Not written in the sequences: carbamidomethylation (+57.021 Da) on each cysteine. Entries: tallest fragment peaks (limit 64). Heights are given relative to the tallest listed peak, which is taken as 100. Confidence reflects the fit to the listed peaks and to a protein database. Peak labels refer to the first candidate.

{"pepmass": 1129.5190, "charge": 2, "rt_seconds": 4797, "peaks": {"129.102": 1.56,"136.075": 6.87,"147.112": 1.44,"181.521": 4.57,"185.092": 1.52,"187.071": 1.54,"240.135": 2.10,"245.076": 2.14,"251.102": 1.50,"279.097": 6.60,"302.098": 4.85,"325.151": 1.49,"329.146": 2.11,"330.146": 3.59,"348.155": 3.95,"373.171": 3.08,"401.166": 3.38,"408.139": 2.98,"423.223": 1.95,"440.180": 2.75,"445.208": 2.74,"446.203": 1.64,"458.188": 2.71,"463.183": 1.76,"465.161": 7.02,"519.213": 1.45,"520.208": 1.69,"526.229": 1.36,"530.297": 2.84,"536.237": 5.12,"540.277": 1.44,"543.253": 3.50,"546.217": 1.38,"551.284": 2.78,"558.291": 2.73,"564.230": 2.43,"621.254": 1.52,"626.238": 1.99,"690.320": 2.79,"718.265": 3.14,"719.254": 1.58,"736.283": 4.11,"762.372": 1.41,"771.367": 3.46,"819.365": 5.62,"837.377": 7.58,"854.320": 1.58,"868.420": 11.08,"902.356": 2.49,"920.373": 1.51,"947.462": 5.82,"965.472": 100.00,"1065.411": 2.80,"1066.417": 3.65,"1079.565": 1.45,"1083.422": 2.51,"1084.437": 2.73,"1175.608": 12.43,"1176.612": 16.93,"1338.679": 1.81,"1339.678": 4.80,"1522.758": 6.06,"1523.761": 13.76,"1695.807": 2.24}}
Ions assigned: 147.112: y(1); 423.223: y(3); 551.284: y(4); 771.367: y(6); 868.420: y(7); 965.472: y(8); 1175.608: y(10); 1338.679: y(11); 1522.758: y(13); 279.097: b(2); 408.139: b(3); 465.161: b(4); 564.230: b(5); 621.254: b(6); 736.283: b(7); 920.373: b(9); 1083.422: b(10); 129.102: y(1)-H2O; 947.462: y(8)-H2O; 546.217: b(5)-H2O; 718.265: b(7)-H2O; 902.356: b(9)-H2O; 1065.411: b(10)-H2O; 251.102: a(2); 536.237: a(5); 185.092: internal PS; 187.071: internal EG; 245.076: internal DE; 302.098: internal DEG; 329.146: internal GVGD; 330.146: internal PSY-H2O; 348.155: internal PSY; 401.166: internal DEGV; 445.208: internal PSYP; 446.203: internal PGYQ; 463.183: internal DPSY; 543.253: internal PPGYQ; 558.291: internal PSYPI; 690.320: internal PPGYQF; 136.075: imm(Y); 1066.417: b(10)-H2O isotope; 1176.612: y(10) isotope
Peptide: YDEGVGDPSYPIPPGYQFEK (firm)
Error: +0.8 ppm
Cleavages seen: 14 of 19
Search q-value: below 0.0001
Order not shown by the fragments: Y1-D2, P8-S9, P11-I12, G15-Y16, F18-E19

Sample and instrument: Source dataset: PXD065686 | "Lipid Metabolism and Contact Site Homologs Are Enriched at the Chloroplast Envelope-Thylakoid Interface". The sample originates from Lathyrus oleraceus. Recorded for this sample: material: chloroplast membrane fraction; extract: sucrose gradient membrane fraction, in-gel tryptic digest. Protein digestion was performed with trypsin. The mass spectrometer used for acquisition was Orbitrap Eclipse.